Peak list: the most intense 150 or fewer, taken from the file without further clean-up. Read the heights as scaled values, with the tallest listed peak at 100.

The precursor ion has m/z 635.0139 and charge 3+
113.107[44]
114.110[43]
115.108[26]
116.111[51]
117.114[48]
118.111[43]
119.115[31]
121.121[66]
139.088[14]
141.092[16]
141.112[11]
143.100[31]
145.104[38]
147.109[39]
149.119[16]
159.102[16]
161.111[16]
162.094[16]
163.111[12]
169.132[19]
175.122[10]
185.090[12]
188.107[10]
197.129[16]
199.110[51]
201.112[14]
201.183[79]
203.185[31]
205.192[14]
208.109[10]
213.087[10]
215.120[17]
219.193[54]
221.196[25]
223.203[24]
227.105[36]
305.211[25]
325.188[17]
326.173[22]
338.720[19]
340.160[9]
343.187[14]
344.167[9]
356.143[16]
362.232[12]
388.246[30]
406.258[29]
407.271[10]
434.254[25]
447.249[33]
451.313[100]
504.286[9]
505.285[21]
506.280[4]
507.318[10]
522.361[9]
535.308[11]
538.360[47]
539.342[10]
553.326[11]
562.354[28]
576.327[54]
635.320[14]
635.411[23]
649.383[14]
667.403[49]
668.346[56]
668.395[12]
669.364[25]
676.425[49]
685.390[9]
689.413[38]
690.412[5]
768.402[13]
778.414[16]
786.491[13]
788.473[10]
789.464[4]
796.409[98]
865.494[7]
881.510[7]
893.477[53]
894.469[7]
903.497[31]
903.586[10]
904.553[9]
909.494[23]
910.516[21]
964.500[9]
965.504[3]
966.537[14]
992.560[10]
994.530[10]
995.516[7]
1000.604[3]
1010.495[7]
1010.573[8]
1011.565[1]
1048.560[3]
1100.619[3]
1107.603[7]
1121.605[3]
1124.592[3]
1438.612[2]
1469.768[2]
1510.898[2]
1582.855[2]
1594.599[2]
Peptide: [+304.2054]-TFDQLTPEESK[+304.2054]
Posterior probability: 0.99
Formula: C70[13C]14H135N19[15N]2O28; Mass error: +0.2 ppm; Cleavages seen: 10 of 10; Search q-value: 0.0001; Precursor neutral mass: 1902.020 Da
Peak labels:
451.313	y1+ +K[+304.2054]
538.360	y2+ +S
667.403	y3+ +E
893.477	y5+ +PE
447.249	y5++
994.530	y6+ +T
406.258	b1+ +[+304.2054]-T
553.326	b2+ +F
668.346	b3+ +D
796.409	b4+ +Q
909.494	b5+ +L
1107.603	b7+ +TP
649.383	y3-H2O+
325.188	y3-H2O++
535.308	b2-H2O+
778.414	b4-H2O+
356.143	internal PEE
305.211	intact tag
113.107	reporter ion
114.110	reporter ion
115.108	reporter ion
116.111	reporter ion
117.114	reporter ion
118.111	reporter ion
119.115	reporter ion
121.121	reporter ion

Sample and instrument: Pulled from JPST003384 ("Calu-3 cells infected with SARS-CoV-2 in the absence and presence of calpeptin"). The sample was sourced from Homo sapiens. Experimental condition: strain: Calu-3; material: cells. Proteins were proteolysed with trypsin. Measurements were performed with TripleTOF 5600 as the instrument.